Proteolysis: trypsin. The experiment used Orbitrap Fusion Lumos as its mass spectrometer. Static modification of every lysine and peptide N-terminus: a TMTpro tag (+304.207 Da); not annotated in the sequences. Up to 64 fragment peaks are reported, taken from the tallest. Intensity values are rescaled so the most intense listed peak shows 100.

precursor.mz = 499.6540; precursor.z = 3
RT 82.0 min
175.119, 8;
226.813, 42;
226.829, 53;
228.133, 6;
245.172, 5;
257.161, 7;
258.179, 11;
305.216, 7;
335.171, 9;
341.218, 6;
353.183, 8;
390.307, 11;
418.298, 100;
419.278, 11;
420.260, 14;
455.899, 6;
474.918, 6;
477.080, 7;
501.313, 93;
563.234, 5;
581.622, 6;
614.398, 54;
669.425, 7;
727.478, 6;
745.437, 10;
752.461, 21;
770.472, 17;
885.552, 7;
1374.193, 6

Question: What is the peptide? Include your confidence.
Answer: LPPGTIIGAVVR - 0.99

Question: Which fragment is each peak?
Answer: y1 175.119 | y5 501.313 | y6 614.398 | y7 727.478 | y9 885.552 | b1 418.298 | b4 669.425 | b5 770.472 | y2-NH3 257.161 | b5-H2O 752.461 | a1 390.307 | int(GAV) 228.133 | int(IGAV) 341.218 | int(PPGT) 353.183 | tag ion 305.216

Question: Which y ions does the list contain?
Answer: y1, y5, y6, y7 and y9.

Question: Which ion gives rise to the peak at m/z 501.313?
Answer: What appears at m/z 501.313 is y5, namely the last 5 residues (GAVVR), charge 1+.